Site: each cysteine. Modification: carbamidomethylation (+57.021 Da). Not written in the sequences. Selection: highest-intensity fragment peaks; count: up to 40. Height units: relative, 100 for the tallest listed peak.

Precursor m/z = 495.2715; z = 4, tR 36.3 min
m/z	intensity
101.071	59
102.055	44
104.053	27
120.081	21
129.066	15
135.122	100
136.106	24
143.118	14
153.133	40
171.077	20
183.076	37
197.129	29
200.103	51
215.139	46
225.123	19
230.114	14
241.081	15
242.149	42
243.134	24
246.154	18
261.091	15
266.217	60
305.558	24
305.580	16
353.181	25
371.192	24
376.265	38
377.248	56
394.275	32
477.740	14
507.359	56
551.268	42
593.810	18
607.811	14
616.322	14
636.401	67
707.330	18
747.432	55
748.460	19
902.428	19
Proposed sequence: AQK[Label:13C(6)]DEEK[Label:13C(6)]MEIQEIQLK[Label:13C(6)]
Estimated probability: 99%
Modified residues: a heavy SILAC label on K3, a heavy SILAC label on K7 and a heavy SILAC label on K16
Chemical formula: C65[13C]18H142N22O30S
Cleavages seen: 10 of 15
Protein match: Tropomyosin alpha-1 chain (Tpm1, P58771)
Protein positions: 134-149
Stretches of unproven order: A1-Q2, K3-D4, K7-E9
Assignments: 135.122 (y1-H2O); 636.401 (y5); 266.217 (y2); 101.071 (Imm-Q); 377.248 (y3-NH3); 507.359 (y4); 747.432 (y6-NH3); 200.103 (b2); 215.139 (int EI-CO); 102.055 (Imm-E); 551.268 (b9++); 242.149 (int IQ); 153.133 (y1); 376.265 (y3-H2O); 183.076 (b2-NH3); 394.275 (y3); 104.053 (Imm-M); 353.181 (int EIQ-H2O); 243.134 (int EI); 136.106 (y1-NH3); 371.192 (int EIQ); 225.123 (b4++); 707.330 (b6); 261.091 (int ME); 477.740 (b8-H2O++); 607.811 (b10++)

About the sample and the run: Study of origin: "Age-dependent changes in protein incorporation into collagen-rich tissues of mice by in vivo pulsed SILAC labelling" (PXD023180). Material from Mus musculus was analysed. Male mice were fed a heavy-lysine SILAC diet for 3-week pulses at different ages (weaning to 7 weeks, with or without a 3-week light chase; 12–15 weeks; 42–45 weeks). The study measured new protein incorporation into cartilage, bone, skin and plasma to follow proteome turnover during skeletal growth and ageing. Bone/cartilage: DTT/IAA, 4 M GuHCl, trypsin; plasma and cryomilled skin: urea/SDS extraction, methanol/chloroform precipitation, trypsin; C18 SPE. Nano-LC (50 cm EASY-Spray, 60 min gradient) on Orbitrap Fusion Lumos or Q Exactive HF. Recorded for this sample: treatment: pulsed SILAC heavy lysine diet. Digestion: trypsin. Fragmentation method: HCD.